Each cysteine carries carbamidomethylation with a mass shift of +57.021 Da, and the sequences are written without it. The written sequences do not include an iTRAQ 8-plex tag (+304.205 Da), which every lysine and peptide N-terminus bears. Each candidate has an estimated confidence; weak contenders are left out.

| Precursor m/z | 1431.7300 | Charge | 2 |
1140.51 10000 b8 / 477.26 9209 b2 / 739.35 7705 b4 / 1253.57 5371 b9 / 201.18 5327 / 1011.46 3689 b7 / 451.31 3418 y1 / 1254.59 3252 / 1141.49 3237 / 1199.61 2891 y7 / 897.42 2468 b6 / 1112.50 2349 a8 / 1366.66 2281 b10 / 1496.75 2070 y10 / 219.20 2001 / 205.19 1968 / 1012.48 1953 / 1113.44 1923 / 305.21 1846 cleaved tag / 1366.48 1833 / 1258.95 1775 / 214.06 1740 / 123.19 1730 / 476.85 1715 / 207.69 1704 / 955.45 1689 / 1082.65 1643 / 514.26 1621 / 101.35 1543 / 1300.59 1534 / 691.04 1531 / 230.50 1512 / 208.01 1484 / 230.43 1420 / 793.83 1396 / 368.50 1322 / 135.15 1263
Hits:
- GDFDSANELLPSIPEEEYTK (probable)
Formula: C113[13C]14H196N28[15N]2O44
Precursor mass error: +0.8 ppm
Share of listed intensity explained: 53%
Cleavages seen: 9 of 19
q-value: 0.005

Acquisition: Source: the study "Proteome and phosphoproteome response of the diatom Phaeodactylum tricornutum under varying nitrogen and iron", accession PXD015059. The specimen is from Phaeodactylum tricornutum. Sample conditions: material: cells. The protease here was trypsin. Data acquired on LTQ Orbitrap Velos.